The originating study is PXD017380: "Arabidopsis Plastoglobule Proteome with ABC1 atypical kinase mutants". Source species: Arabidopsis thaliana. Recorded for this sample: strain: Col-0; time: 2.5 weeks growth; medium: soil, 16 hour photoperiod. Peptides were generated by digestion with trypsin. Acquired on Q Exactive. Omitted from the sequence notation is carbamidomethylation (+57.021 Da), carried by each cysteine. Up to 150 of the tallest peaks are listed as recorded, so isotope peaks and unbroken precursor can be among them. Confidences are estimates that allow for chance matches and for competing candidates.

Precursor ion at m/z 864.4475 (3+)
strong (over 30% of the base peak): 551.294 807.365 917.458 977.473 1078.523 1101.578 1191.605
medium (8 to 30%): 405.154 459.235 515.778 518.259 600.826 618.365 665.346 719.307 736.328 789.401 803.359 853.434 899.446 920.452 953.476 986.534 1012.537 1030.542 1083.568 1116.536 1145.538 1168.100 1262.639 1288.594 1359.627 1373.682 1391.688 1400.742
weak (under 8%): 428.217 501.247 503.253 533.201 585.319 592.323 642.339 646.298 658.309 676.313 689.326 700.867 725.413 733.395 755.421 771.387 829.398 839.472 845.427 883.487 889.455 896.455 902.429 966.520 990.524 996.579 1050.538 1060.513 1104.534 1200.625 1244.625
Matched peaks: 518.259 y5; 736.328 y6 +W[Dioxidation]; 807.365 y7 +A; 920.452 y8 +I; 977.473 y9 +G; 1078.523 y10 +T; 1191.605 y11 +L; 1262.639 y12 +A; 1391.688 y13 +E; 676.313 b6; 789.401 b7 +L; 917.458 b9 +GA; 1030.542 b10 +I; 1101.578 b11 +A; 1400.742 b14 +VEA; 719.307 y6-NH3; 902.429 y8-H2O; 1060.513 y10-H2O; 1244.625 y12-H2O; 1373.682 y13-H2O; 658.309 b6-H2O; 771.387 b7-H2O; 899.446 b9-H2O; 1012.537 b10-H2O; 1083.568 b11-H2O; 533.201 int AW[Dioxidation]QD
Leading candidate: WAM[Oxidation]LGTLGAIAVEALTGIAW[Dioxidation]QDAGK (confidence 70%); alternatively W[Oxidation]AMLGTLGAIAVEALTGIAW[Dioxidation]QDAGK (confidence 20%)
These differ only in where the modification sits.